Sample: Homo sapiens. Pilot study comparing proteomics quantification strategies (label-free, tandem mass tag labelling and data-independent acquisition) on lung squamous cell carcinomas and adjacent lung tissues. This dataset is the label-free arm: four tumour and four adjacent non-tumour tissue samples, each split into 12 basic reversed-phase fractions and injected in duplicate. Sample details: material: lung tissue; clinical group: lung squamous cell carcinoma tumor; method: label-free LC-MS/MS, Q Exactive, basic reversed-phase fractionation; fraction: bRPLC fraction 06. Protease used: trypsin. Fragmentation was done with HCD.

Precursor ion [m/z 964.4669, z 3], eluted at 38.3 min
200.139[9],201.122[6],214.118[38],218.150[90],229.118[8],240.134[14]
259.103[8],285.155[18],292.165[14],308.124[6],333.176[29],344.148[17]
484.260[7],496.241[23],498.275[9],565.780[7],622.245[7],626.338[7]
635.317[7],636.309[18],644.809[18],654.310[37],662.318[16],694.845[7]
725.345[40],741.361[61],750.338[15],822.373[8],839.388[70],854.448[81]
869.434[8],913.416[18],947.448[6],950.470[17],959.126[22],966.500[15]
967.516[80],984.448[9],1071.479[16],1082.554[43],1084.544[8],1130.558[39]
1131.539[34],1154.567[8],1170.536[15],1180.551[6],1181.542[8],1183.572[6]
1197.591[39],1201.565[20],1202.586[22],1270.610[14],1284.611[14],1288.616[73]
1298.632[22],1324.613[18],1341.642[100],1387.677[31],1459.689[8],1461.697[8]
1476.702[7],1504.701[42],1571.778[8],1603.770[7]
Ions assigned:
  218.150 y2
  333.176 y3
  496.241 y4
  654.310 y6
  725.345 y7
  839.388 y8
  1130.558 y10
  565.780 y10^2
  1201.565 y11
  1288.616 y12
  644.809 y12^2
  1387.677 y13
  214.118 b2
  285.155 b3
  498.275 b5
  626.338 b6
  741.361 b7
  854.448 b8
  967.516 b9
  1082.554 b10
  1197.591 b11
  1284.611 b12
  1341.642 b13
  1504.701 b14
  1603.770 b15
  200.139 y2-H2O
  201.122 y2-NH3
  636.309 y6-H2O
  822.373 y8-NH3
  950.470 y9-NH3
  1183.572 y11-H2O
  1270.610 y12-H2O
  1180.551 b11-NH3
  1324.613 b13-NH3
  662.318 b13-H2O^2
  1476.702 a14
  229.118 int DI
  292.165 int YK
  308.124 int SGY
  344.148 int LDD
Best match: [+43.0058]-GIAGRQDILDDSGYVSAYKNAGTYDAK, very strong, 99%
Modified residues: carbamylation on the N-terminus; Molecular formula: C124H191N35O45; Calculated mass: 2890.3733 Da; Mass error: +1.9 ppm; Explained intensity: 80%; Backbone bonds with an ion: 21 of 26; Observed mass: 2890.379 Da; Order taken from the database: G1-I2, G4-R5, Y18-K19, G22-T23, A26-K27